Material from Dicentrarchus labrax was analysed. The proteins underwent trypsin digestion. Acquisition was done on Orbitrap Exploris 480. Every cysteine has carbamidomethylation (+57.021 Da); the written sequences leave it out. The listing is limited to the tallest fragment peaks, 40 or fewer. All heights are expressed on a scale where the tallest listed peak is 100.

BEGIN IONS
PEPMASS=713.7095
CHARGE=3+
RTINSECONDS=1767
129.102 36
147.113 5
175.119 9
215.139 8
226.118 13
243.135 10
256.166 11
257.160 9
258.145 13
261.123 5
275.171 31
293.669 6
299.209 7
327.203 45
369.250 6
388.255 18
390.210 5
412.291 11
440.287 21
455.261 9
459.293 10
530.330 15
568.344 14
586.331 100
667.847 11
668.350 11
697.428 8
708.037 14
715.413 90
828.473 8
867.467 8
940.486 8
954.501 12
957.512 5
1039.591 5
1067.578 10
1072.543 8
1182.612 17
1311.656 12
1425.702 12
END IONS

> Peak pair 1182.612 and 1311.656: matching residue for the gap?
Taking the difference yields 129.044, in agreement with glutamate (E), residue mass 129.043.

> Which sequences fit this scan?
IENPRGSISIDENKPVTNR
Reliability: 99%
Alternatives: none

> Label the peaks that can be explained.
y1 175.119, a2 215.139, b2 243.135, GSI internal 258.145, y5(2+) 293.669, y3 390.210, y5 586.331, p-17(3+) 708.037, y7 828.473, b8 867.467, y8-17 940.486, b9 954.501, y8 957.512, a10 1039.591, b10 1067.578, y9 1072.543, b11 1182.612, b12 1311.656, b13 1425.702